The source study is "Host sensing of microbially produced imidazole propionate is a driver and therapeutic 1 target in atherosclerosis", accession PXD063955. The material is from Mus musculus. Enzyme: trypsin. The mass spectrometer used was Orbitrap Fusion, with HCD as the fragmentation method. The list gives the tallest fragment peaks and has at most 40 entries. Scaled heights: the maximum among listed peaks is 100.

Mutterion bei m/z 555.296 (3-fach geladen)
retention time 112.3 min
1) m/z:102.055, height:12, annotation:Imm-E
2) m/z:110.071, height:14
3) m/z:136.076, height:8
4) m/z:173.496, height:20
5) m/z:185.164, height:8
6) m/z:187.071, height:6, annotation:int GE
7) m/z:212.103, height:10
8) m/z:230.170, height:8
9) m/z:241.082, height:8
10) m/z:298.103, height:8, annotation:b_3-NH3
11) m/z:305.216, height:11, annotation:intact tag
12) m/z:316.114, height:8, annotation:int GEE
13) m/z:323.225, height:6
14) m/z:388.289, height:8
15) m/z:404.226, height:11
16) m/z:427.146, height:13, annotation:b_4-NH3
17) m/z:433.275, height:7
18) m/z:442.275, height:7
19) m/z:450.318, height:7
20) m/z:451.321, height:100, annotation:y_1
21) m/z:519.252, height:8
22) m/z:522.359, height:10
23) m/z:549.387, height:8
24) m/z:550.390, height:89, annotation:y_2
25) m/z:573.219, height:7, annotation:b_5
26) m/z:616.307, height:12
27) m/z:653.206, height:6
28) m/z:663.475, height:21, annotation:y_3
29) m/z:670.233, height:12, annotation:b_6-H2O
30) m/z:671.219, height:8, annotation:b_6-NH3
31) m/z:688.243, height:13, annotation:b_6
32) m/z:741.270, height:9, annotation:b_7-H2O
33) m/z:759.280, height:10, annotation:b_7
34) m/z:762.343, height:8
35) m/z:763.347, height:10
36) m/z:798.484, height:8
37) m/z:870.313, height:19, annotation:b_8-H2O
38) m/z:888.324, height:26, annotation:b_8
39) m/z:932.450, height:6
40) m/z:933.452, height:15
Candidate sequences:
1. QGEEEDAEIIVK[TMTpro], 99%
Share of listed intensity explained: 64% | Cleavages seen: 7 of 11 | Protein's organism: Mus musculus | Measured neutral mass: 1662.866 Da | Order not fixed by the main ion series: Q1-E5